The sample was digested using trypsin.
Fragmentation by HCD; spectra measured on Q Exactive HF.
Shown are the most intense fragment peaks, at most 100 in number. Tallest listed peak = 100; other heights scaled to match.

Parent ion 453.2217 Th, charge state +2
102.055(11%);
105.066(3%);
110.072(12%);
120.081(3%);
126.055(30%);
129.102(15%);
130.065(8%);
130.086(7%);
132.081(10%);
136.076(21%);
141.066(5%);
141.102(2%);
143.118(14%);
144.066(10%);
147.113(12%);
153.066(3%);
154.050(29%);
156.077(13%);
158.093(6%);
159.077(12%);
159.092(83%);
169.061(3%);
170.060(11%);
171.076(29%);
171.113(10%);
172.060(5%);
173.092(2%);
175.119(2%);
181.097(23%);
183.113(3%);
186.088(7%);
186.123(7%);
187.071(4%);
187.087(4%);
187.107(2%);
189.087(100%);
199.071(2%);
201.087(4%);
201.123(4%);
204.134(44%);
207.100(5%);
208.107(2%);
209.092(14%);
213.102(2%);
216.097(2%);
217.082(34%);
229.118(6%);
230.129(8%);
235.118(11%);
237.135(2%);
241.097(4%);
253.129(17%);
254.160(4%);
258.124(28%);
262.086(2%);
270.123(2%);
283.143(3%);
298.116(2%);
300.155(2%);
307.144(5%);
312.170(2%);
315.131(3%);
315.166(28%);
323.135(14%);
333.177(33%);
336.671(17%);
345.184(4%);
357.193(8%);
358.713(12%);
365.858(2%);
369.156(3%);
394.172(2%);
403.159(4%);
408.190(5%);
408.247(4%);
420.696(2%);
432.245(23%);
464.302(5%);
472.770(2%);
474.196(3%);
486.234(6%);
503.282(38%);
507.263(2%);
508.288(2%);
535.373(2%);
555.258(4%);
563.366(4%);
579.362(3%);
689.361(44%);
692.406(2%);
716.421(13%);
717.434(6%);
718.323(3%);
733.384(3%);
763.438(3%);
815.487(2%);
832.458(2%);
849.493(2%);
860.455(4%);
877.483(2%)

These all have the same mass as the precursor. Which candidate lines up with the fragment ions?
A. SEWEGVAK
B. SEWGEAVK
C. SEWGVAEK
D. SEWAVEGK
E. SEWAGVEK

D, sequence SEWAVEGK. Tally of matched b and y ions: 6 for A, 6 for B, 6 for C, 10 for D and 8 for E.

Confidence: near certain, 99%
Ions assigned:
imm E: 102.055
y1-H2O: 129.102
y1-NH3: 130.086
internal-AV-CO: 143.118
y1: 147.113
internal-EG-CO: 159.077
imm W: 159.092
internal-EG-H2O: 169.061
internal-AV: 171.113
y2-H2O: 186.123
internal-EG: 187.071
y2-NH3: 187.107
a2: 189.087
b2-H2O: 199.071
internal-VE-CO: 201.123
y2: 204.134
b2: 217.082
internal-VE: 229.118
internal-WA-CO: 230.129
internal-WA: 258.124
internal-AVE: 300.155
y3-H2O: 315.166
y3: 333.177
y6-NH3²⁺: 336.671
y6²⁺: 345.184
internal-WAV: 357.193
b3: 403.159
y4: 432.245
b4: 474.196
internal-EWAV: 486.234
y5: 503.282
b5-H2O: 555.258
y6: 689.361